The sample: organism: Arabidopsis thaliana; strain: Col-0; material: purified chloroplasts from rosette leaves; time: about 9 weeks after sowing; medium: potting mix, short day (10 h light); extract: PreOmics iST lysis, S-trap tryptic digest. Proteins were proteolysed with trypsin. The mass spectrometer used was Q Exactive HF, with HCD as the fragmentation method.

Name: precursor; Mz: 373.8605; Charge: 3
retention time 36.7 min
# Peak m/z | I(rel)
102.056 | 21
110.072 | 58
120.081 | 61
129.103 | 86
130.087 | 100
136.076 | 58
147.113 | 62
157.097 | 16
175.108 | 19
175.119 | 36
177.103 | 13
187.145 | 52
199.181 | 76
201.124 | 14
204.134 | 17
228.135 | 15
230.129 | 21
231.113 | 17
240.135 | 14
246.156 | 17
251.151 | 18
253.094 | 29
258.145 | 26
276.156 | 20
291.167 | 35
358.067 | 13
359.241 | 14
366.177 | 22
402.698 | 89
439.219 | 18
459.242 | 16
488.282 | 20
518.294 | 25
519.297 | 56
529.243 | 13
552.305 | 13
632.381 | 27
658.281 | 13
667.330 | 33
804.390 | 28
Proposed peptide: TTLHDLYEK
Reliability: high, 99%
Other possibilities: none close
Chemical formula: C50H78N12O17
Matched intensity: 56%
Backbone bonds with an ion: 7 of 8
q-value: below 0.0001
What each peak is:
| m/z | ion |
|---|---|
| 130.087 | y(1)-NH3 |
| 402.698 | y(6)(2+) |
| 129.103 | y(1)-H2O |
| 147.113 | y(1) |
| 136.076 | Imm-Y |
| 110.072 | Imm-H |
| 667.330 | y(5) |
| 253.094 | int HD |
| 804.390 | y(6) |
| 258.145 | y(2)-H2O |
| 366.177 | int LHD |
| 102.056 | Imm-E |
| 276.156 | y(2) |
| 175.108 | a(2) |
| 251.151 | int LH |
| 439.219 | y(3) |
| 459.242 | y(7)(2+) |
| 552.305 | y(4) |
| 529.243 | int HDLY |